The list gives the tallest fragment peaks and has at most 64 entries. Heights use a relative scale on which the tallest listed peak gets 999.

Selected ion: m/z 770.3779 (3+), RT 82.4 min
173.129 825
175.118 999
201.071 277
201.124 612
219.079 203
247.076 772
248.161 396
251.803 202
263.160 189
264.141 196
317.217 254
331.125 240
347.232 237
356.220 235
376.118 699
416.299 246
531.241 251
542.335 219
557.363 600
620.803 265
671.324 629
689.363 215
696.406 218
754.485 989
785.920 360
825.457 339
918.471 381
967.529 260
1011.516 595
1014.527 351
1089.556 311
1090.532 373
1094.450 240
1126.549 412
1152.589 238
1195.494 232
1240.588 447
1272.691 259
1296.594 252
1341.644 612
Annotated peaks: y2 +TK 248.161 | y3 +V 347.232 | y5 +PI 557.363 | y9 1014.527 | y14++ 785.920 | y17++ +VTY 967.529 | y19++ +DE 1089.556 | b2 +MD 247.076 | b3 +E 376.118 | a2 219.079
Leading candidate: MDEVTYGELEKEEAQPIVTK (prob. 0.90)
Modified residues: none
Theoretical neutral mass: 2308.1144 Da
Precursor error: -1.1 ppm
Explained intensity: 27%
Neutral mass: 2308.112 Da
Specificity: one end was not made by the enzyme
Order not shown by the fragments: V4-Y6, G7-K11, E12-Q15, P16-I17, T19-K20

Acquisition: In terms of species, the sample is from Mus musculus. The peptides result from digestion with trypsin. The mass spectrometer used was Orbitrap Exploris 480, with HCD as the fragmentation method.